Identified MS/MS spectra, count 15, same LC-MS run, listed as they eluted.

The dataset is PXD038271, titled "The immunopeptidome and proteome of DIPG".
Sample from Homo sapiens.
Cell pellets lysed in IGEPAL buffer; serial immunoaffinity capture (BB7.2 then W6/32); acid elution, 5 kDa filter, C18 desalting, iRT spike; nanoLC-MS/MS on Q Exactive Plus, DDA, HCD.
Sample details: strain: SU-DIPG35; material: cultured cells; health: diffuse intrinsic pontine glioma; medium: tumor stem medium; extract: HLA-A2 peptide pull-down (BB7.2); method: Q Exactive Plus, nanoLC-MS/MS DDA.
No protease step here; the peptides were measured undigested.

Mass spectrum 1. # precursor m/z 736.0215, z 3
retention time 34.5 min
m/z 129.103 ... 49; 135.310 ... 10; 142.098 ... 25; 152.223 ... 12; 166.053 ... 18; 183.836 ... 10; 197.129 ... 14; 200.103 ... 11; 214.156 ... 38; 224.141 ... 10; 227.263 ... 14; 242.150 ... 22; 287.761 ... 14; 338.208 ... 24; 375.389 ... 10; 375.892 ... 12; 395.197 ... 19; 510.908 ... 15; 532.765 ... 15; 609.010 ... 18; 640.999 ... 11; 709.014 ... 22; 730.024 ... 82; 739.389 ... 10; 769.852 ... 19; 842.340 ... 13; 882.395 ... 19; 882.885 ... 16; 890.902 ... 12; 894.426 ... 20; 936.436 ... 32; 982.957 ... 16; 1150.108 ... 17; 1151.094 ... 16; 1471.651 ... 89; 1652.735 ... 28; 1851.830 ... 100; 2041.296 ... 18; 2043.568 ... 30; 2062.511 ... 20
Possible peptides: {"QLIAQDNETEKPIDSETKM(+15.99)": "90%"}
Matched peaks: 166.053 [y1] | 395.197 [y3] | 936.436 [y8] | 532.765 [y9^2] | 1652.735 [y14] | 890.902 [y15^2] | 1851.830 [y16] | 982.957 [y17^2] | 242.150 [b2] | 882.395 [y15-NH3^2] | 224.141 [b2-H2O] | 338.208 [b3-NH3] | 894.426 [b8-H2O] | 214.156 [a2] | 730.024 [p-H2O^3] | 200.103 [int. AQ]

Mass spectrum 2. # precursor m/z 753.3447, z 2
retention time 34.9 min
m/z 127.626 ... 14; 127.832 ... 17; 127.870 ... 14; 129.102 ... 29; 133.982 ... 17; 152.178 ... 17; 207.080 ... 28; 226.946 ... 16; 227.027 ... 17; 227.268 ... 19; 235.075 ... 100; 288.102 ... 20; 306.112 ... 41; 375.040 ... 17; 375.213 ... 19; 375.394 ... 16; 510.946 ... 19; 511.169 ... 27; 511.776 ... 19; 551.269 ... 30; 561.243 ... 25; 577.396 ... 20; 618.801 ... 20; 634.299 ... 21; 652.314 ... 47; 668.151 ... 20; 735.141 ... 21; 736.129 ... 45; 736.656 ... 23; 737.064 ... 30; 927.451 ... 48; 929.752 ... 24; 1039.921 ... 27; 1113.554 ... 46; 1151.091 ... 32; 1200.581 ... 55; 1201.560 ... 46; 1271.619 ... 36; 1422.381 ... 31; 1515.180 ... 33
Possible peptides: {"M(+15.99)SASSVFQTTDTKS": "90%"}
Matched peaks: 551.269 [y5] | 652.314 [y6] | 927.451 [y8] | 1113.554 [y10] | 1200.581 [y11] | 1271.619 [y12] | 235.075 [b2] | 306.112 [b3] | 634.299 [y6-H2O] | 288.102 [b3-H2O] | 561.243 [b6-H2O] | 207.080 [a2]

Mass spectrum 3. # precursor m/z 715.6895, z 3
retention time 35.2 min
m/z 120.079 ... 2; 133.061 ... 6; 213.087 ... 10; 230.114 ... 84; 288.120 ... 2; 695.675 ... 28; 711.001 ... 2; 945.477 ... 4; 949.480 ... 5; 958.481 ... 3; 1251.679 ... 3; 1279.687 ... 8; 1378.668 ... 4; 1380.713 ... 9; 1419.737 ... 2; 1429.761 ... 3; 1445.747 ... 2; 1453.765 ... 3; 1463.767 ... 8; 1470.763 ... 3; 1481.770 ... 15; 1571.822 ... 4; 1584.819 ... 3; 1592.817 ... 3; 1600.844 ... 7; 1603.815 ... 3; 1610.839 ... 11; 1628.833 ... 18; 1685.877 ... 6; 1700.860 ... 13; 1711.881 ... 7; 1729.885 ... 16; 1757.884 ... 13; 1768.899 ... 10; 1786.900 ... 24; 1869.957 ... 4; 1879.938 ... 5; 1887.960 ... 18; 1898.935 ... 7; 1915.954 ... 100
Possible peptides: {"ASGPPKGPSRASSVTTFTGEPN": "90%"}
Matched peaks: 133.061 [y1] | 230.114 [y2] | 1279.687 [b14] | 1380.713 [b15] | 1481.770 [b16] | 1628.833 [b17] | 1729.885 [b18] | 1786.900 [b19] | 1915.954 [b20] | 958.481 [b20^2] | 213.087 [y2-NH3] | 1463.767 [b16-H2O] | 1610.839 [b17-H2O] | 1711.881 [b18-H2O] | 1768.899 [b19-H2O] | 1898.935 [b20-NH3] | 949.480 [b20-H2O^2] | 1251.679 [a14] | 1600.844 [a17] | 1887.960 [a20] | 288.120 [int. TGE] | 120.079 [Imm-F]

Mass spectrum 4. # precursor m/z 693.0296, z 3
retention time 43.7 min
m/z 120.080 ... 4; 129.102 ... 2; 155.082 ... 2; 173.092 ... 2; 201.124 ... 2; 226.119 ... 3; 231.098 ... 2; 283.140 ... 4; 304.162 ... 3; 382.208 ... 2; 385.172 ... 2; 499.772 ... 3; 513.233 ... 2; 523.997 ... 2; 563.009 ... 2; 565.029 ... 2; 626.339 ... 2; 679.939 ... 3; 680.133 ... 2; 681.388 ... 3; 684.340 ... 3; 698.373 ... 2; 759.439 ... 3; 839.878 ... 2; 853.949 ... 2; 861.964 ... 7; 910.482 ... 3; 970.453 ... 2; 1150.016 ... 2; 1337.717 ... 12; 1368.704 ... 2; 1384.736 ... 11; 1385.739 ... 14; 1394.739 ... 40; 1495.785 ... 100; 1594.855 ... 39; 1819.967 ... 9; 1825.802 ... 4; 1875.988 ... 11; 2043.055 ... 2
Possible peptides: {"AEGPQVTGPIEVPAARAEER": "90%"}
Matched peaks: 304.162 [y2] | 499.772 [y9^2] | 1337.717 [y12] | 1394.739 [y13] | 1495.785 [y14] | 1594.855 [y15] | 861.964 [y16^2] | 1819.967 [y17] | 910.482 [y17^2] | 626.339 [y18^3] | 173.092 [a2] | 155.082 [int. GP] | 201.124 [int. VT] | 226.119 [int. PQ] | 283.140 [int. GPQ] | 382.208 [int. GPQV]

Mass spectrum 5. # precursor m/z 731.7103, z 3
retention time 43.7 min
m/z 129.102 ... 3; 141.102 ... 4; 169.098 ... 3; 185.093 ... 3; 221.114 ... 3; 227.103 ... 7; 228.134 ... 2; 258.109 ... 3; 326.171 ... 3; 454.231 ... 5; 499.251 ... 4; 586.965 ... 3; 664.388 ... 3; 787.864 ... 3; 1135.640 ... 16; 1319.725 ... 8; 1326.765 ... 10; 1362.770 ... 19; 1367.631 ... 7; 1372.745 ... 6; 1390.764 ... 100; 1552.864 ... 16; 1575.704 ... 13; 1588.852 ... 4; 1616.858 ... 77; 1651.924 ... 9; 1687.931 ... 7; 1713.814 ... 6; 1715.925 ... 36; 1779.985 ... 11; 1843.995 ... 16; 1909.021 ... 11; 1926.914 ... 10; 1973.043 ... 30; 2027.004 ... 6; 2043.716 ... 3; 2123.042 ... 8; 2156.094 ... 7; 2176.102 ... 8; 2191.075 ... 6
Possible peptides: {"RSRPPM(+15.99)PVVVPSAPEVQETT": "90%"}
Matched peaks: 221.114 [y2] | 1135.640 [b10] | 1319.725 [b12] | 1390.764 [b13] | 1616.858 [b15] | 1715.925 [b16] | 1843.995 [b17] | 1973.043 [b18] | 1326.765 [b13-CH4SO] | 1372.745 [b13-H2O] | 1552.864 [b15-CH4SO] | 1651.924 [b16-CH4SO] | 1779.985 [b17-CH4SO] | 1909.021 [b18-CH4SO] | 1362.770 [a13] | 1687.931 [a16] | 141.102 [int. AP-CO] | 169.098 [int. AP] | 185.093 [int. PS] | 227.103 [int. PE] | 228.134 [int. VQ] | 258.109 [int. QE] | 326.171 [int. PEV] | 454.231 [int. PEVQ]

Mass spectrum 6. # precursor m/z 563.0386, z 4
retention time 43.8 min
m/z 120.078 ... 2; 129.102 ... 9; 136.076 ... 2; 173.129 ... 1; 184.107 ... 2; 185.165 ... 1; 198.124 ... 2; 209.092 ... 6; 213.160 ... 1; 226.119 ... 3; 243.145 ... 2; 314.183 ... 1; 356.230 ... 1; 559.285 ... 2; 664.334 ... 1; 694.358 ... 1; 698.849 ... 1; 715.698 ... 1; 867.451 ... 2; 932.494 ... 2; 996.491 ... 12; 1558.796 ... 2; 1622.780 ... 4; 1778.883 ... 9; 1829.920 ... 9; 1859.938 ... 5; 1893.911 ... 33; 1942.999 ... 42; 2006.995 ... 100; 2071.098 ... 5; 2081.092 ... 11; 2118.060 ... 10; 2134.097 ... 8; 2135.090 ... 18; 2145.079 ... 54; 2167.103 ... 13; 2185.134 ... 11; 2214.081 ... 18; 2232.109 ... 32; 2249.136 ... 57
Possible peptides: {"NKIDRPEAISEERLREM(+15.99)F": "90%"}
Matched peaks: 867.451 [y6] | 996.491 [y7] | 698.849 [y11^2] | 1622.780 [y13] | 1778.883 [y14] | 1893.911 [y15] | 2006.995 [y16] | 2135.090 [y17] | 243.145 [b2] | 356.230 [b3] | 314.183 [b5^2] | 932.494 [y7-CH4SO] | 1829.920 [y15-CH4SO] | 1942.999 [y16-CH4SO] | 2071.098 [y17-CH4SO] | 2118.060 [y17-NH3] | 226.119 [b2-NH3] | 2249.136 [p]

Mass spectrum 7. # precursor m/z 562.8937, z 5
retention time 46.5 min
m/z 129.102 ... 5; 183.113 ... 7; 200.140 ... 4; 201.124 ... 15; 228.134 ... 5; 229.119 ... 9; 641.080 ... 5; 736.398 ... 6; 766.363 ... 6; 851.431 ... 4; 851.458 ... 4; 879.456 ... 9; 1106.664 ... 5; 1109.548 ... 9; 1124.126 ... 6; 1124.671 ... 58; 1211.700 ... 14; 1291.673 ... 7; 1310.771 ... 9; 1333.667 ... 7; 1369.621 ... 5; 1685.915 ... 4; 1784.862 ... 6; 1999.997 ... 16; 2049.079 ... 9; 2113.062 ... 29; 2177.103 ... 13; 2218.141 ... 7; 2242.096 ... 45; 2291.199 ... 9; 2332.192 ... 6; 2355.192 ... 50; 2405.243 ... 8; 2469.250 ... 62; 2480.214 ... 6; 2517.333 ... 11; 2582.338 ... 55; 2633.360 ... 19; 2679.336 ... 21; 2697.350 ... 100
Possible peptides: {"LDLNLELSKFRM(+15.99)PQPSSGRESPRH": "90%"}
Matched peaks: 1109.548 [y10] | 1784.862 [y15] | 1999.997 [y17] | 2113.062 [y18] | 2242.096 [y19] | 2355.192 [y20] | 2469.250 [y21] | 2582.338 [y22] | 1291.673 [y22^2] | 2697.350 [y23] | 229.119 [b2] | 851.458 [b14^2] | 2049.079 [y18-CH4SO] | 2291.199 [y20-CH4SO] | 2405.243 [y21-CH4SO] | 2633.360 [y23-CH4SO] | 2679.336 [y23-H2O] | 201.124 [a2] | 200.140 [int. LN-CO] | 228.134 [int. LN]

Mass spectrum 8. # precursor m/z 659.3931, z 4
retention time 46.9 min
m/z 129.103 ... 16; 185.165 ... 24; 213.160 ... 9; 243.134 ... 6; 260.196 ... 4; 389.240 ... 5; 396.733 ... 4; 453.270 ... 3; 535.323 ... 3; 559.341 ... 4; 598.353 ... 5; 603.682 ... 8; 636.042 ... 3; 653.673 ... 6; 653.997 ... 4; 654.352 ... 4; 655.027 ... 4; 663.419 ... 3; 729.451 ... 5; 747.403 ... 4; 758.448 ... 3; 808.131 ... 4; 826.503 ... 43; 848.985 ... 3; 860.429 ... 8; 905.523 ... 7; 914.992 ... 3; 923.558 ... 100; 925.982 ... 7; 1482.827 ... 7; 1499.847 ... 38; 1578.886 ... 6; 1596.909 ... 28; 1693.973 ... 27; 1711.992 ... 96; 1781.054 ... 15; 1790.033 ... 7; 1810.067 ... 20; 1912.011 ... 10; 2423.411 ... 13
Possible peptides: {"VITDKEKAEKLKQSLPPGLAVKEL": "90%"}
Matched peaks: 389.240 [y3] | 559.341 [y5] | 729.451 [y7] | 826.503 [y8] | 923.558 [y9] | 808.131 [y22^3] | 213.160 [b2] | 1711.992 [b15] | 603.682 [b16^3] | 636.042 [b17^3] | 243.134 [y2-H2O] | 453.270 [y9-H2O^2] | 1693.973 [b15-H2O] | 185.165 [a2] | 535.323 [int. PPGLAV]

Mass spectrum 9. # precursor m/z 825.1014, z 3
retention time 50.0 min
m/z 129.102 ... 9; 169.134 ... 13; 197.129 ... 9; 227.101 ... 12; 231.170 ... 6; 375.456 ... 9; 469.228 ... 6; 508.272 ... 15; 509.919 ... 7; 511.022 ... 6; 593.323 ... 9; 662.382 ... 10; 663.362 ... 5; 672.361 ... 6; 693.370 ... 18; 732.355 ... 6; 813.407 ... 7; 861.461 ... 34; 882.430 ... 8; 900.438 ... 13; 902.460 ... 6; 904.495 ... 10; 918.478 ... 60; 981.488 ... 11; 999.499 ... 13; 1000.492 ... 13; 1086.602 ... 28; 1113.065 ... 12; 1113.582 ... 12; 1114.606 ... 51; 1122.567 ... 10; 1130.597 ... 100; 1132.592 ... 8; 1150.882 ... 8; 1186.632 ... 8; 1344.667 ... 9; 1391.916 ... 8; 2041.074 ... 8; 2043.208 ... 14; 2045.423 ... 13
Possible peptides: {"LVTHQNPAGPVASAPELESKESVL": "90%"}
Matched peaks: 231.170 [y2] | 662.382 [y6] | 904.495 [y8] | 1130.597 [y10] | 693.370 [b6] | 861.461 [b8] | 918.478 [b9] | 508.272 [b10^2] | 1114.606 [b11] | 593.323 [b12^2] | 672.361 [b14^2] | 1113.582 [y10-NH3] | 1122.567 [y22-NH3^2] | 663.362 [b14-H2O^2] | 1113.065 [b22-H2O^2] | 169.134 [int. PV-CO] | 197.129 [int. PV] | 469.228 [int. PELE]

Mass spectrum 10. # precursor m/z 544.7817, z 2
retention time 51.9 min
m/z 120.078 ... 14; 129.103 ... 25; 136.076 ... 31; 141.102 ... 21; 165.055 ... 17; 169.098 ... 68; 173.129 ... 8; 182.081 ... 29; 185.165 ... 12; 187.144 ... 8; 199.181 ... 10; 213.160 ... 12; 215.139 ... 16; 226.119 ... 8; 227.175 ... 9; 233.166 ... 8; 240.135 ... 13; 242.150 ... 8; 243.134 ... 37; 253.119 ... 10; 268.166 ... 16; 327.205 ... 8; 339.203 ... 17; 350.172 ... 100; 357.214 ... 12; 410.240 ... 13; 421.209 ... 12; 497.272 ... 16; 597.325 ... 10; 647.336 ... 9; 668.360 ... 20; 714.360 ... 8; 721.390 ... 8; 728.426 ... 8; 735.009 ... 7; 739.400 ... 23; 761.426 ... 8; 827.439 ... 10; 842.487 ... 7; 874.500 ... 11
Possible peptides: {"IESPAVAAPAY": "99%"}
Matched peaks: 182.081 [y1] | 253.119 [y2] | 350.172 [y3] | 421.209 [y4] | 243.134 [b2] | 597.325 [b6] | 668.360 [b7] | 739.400 [b8] | 721.390 [b8-H2O] | 215.139 [a2] | 141.102 [int. PA-CO] | 169.098 [int. PA] | 240.135 [int. AAP] | 242.150 [int. AVA] | 268.166 [int. PAV] | 339.203 [int. PAVA] | 410.240 [int. PAVAA] | 136.076 [Imm-Y]

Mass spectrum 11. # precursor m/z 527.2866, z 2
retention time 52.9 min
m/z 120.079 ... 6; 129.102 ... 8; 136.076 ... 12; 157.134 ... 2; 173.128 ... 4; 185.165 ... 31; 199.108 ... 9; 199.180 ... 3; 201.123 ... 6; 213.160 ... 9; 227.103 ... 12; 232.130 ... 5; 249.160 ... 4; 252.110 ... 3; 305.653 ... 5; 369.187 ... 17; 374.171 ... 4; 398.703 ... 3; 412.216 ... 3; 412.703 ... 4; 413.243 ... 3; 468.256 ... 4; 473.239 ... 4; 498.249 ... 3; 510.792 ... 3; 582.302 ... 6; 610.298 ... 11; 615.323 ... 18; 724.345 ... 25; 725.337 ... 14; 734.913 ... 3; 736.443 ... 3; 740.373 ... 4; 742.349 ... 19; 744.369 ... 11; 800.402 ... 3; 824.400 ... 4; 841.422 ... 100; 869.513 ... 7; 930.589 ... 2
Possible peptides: {"LVPEFVHNV": "99%"}
Matched peaks: 232.130 [y2] | 369.187 [y3] | 468.256 [y4] | 615.323 [y5] | 744.369 [y6] | 841.422 [y7] | 213.160 [b2] | 824.400 [y7-NH3] | 412.703 [y7-NH3^2] | 185.165 [a2] | 199.108 [int. PE-CO] | 227.103 [int. PE] | 252.110 [int. HN] | 374.171 [int. PEF] | 473.239 [int. VPEF] | 498.249 [int. FVHN] | 610.298 [int. PEFVH] | 724.345 [int. PEFVHN] | 120.079 [Imm-F]

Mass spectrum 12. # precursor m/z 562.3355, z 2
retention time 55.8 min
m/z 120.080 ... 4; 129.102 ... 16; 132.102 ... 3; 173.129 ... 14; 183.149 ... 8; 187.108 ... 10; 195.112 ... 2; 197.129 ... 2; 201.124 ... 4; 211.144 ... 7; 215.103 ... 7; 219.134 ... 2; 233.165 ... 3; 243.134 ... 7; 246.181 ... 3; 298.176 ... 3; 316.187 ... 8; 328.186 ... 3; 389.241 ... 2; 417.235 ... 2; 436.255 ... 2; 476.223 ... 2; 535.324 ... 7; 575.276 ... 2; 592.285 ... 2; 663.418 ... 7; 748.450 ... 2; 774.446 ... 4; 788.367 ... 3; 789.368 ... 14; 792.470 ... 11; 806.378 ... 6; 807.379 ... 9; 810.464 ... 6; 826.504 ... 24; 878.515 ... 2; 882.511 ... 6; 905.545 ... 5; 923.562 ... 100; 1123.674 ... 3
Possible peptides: {"SLPPGLAVKEL": "90%"}
Matched peaks: 132.102 [y1] | 389.241 [y3] | 826.504 [y8] | 923.562 [y9] | 201.124 [b2] | 298.176 [b3] | 243.134 [y2-H2O] | 905.545 [y9-H2O] | 173.129 [a2] | 1123.674 [p] | 183.149 [int. LP-CO] | 195.112 [int. PP] | 211.144 [int. LP] | 436.255 [int. PPGLA] | 535.324 [int. PPGLAV]

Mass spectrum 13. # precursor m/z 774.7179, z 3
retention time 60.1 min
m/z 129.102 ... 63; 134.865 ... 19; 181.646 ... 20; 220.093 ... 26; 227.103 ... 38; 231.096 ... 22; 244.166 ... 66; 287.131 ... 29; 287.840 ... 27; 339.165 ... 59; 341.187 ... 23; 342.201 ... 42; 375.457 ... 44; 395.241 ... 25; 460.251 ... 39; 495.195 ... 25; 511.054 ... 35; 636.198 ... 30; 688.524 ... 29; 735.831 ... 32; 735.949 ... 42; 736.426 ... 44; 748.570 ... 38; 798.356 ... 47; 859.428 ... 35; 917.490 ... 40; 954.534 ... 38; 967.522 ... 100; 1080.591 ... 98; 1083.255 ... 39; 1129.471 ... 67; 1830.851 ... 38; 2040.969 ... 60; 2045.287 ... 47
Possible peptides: {"KQPTLQAAELIDSEFRAGM(+15.99)SN": "90%"}
Matched peaks: 220.093 [y2] | 495.195 [y5] | 798.356 [y7] | 1129.471 [y10] | 967.522 [b9] | 1080.591 [b10] | 342.201 [int. LID]

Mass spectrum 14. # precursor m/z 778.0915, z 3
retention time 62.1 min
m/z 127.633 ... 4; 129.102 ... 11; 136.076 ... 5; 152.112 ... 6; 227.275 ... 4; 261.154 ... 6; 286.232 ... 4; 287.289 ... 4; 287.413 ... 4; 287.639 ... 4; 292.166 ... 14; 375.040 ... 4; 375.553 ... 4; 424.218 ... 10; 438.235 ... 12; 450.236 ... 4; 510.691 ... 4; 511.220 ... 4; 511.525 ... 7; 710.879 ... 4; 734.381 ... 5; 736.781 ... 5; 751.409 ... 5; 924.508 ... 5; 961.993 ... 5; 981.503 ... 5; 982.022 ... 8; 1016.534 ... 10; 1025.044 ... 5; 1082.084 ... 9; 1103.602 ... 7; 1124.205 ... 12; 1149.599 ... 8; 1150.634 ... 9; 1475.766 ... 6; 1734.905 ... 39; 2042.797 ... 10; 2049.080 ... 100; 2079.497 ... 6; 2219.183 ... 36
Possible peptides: {"LGISNLSQVRASNLQDLVYKN": "90%"}
Matched peaks: 261.154 [y2] | 424.218 [y3] | 751.409 [y6] | 710.879 [y12^2] | 1734.905 [y15] | 924.508 [y16^2] | 2049.080 [y18] | 1025.044 [y18^2] | 2219.183 [y20] | 734.381 [y6-NH3] | 1016.534 [y18-NH3^2] | 292.166 [int. YK] | 136.076 [Imm-Y]

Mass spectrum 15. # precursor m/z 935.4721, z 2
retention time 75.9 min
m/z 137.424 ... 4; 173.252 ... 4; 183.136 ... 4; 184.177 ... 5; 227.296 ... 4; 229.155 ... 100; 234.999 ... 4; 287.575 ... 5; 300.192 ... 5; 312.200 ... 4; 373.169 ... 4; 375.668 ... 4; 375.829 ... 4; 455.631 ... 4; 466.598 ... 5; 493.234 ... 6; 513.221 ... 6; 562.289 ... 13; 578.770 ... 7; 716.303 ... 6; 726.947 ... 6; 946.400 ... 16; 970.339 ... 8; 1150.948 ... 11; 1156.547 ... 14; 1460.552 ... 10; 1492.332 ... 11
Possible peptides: {"(+42.01)-SDKDDIETPLLTEAAPI": "90%"}
Matched peaks: 229.155 [y2] | 300.192 [y3] | 373.169 [b3] | 716.303 [b6] | 946.400 [b8] | 1156.547 [b10] | 578.770 [b10^2] | 513.221 [b9-H2O^2]